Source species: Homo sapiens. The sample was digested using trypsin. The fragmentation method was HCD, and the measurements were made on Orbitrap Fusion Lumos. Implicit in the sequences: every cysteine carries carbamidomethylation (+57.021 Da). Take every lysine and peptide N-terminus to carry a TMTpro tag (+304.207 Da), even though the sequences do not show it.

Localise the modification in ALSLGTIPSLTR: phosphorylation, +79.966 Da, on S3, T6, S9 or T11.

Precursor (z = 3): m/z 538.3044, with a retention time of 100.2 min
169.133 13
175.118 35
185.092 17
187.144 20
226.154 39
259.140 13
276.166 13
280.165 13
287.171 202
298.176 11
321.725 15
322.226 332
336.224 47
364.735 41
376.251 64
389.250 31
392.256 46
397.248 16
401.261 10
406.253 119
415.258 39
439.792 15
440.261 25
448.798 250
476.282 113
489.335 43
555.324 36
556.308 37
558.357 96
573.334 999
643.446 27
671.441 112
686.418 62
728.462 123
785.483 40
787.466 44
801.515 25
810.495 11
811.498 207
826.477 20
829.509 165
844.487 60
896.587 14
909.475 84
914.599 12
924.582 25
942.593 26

y7 at 787.466 and y8 at 844.487 will fit S3 but will not fit T6. Supporting ion data: y5^2 at 287.171, y4 at 476.282 and y5 at 573.334. Fit: S3, not S9. Looking at y5^2 at 287.171, y4 at 476.282 and y5 at 573.334, the match is with S3, not with T11. The location is S3: ALS(ph)LGTIPSLTR.

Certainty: confident
Fragment annotation:
175.118: y1
185.092: int(PS)
259.140: y2-NH3
276.166: y2
280.165: int(IPS-H2O)
287.171: y5^2
298.176: int(IPS)
376.251: b1
389.250: y3
476.282: y4
489.335: b2
555.324: y5-H2O
556.308: y5-NH3
558.357: b3-H3PO4
573.334: y5
671.441: b4-H3PO4
686.418: y6
728.462: b5-H3PO4
787.466: y7
826.477: y8-H2O
829.509: b6-H3PO4
844.487: y8
909.475: b6-H2O
942.593: b7-H3PO4